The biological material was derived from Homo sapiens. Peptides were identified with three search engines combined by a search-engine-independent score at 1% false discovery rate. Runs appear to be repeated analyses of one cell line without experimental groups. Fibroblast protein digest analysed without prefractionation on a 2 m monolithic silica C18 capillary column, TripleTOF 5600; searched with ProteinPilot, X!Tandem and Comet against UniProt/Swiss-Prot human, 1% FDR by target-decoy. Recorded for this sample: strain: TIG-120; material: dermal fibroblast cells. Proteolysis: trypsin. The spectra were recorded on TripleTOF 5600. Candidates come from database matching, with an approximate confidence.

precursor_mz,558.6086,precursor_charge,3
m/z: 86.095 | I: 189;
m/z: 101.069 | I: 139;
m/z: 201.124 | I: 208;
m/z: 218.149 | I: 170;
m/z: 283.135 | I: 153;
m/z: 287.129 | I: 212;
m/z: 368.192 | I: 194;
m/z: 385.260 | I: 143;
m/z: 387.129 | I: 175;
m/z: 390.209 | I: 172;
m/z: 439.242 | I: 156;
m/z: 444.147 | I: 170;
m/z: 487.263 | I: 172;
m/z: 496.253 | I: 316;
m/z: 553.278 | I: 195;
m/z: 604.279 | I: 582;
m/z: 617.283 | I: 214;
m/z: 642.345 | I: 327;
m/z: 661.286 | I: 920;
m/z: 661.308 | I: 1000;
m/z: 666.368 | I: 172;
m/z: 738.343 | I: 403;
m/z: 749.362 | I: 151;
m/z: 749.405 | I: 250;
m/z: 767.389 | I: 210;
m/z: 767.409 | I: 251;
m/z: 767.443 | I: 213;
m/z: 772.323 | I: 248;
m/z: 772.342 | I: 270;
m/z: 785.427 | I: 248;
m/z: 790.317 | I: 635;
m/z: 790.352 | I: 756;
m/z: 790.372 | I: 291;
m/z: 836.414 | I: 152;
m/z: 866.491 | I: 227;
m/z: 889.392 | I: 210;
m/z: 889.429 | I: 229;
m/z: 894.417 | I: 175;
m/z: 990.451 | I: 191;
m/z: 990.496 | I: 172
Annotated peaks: 218.149 is y2 +AK, 604.279 is y5 +PC(+57.02)E, 661.308 is y6 +G, 790.352 is y7 +E, 889.392 is y8 +V, 990.451 is y9 +T, 785.427 is b10, 201.124 is y2-NH3, 772.323 is y7-H2O, 496.253 is b7-H2O, 553.278 is b8-H2O, 666.368 is b9-H2O, 767.409 is b10-H2O, 866.491 is b11-H2O, 101.069 is a2, 86.095 is Imm-L/I
Top candidate: GAGTGGLGLTVEGPC(+57.02)EAK, probability 90%
PTMs: carbamidomethylation on C15
Elemental formula: C69H116N20O26S
Error: -3.0 ppm
Matched intensity: 45%
Bonds covered: 6 of 17
Stretches of unproven order: G1-L9, P14-E16, A17-K18